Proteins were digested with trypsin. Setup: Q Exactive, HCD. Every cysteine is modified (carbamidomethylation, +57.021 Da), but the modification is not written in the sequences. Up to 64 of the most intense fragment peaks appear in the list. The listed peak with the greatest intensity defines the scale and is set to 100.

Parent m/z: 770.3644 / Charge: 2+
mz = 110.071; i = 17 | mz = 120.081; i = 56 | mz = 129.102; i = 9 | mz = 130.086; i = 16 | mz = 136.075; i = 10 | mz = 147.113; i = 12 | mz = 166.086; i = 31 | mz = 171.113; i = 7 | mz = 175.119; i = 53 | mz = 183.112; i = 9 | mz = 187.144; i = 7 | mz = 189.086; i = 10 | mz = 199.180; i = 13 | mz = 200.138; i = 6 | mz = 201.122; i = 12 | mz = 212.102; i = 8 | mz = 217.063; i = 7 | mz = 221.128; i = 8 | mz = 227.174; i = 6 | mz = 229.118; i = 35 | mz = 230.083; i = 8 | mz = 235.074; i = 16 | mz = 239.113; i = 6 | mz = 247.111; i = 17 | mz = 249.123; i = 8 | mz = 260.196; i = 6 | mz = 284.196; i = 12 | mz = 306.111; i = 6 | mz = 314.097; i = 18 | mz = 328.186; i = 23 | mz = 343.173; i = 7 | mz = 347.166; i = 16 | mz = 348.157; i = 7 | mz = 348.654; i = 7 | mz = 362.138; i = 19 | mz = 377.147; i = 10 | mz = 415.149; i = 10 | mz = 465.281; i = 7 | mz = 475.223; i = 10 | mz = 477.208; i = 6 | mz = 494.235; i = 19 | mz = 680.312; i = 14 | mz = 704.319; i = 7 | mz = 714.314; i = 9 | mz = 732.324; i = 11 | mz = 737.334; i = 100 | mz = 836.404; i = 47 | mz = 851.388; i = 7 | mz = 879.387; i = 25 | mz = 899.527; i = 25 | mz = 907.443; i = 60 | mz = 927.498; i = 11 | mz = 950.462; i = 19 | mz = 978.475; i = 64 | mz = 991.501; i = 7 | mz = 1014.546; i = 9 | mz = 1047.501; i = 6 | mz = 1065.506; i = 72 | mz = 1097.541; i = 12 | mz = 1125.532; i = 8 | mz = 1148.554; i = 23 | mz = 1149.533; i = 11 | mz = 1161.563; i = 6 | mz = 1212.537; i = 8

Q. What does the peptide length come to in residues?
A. It has 14 residues.

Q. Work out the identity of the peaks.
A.
ion	m/z
y1	175.119
y3	347.166
y4	494.235
y5	680.312
y6	737.334
y7	836.404
y8	907.443
y9	978.475
y10	1065.506
y11	1212.537
b2	229.118
b3	328.186
b4	475.223
b7	704.319
y4-NH3	477.208
y10-H2O	1047.501
a2	201.122
int(AV)	171.113
int(M[Oxidation]S-H2O)	217.063
int(M[Oxidation]S)	235.074
int(VM[Oxidation])	247.111
int(M[Oxidation]SA)	306.111
int(VGW)	343.173
int(DVM[Oxidation])	362.138
int(M[Oxidation]SAA)	377.147
immonium F	120.081

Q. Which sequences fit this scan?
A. LDVM[Oxidation]SAAVGWFGDR, 99%

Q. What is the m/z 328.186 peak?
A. Identity of m/z 328.186: b3 - the first 3 residues (LDV), charge 1+.

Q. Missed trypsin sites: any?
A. Missed cleavages: none.

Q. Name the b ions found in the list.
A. b2, b3, b4 and b7.

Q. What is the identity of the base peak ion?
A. The peak at m/z 737.334 comes from y6, that is, the last 6 residues (GWFGDR), charge 1+.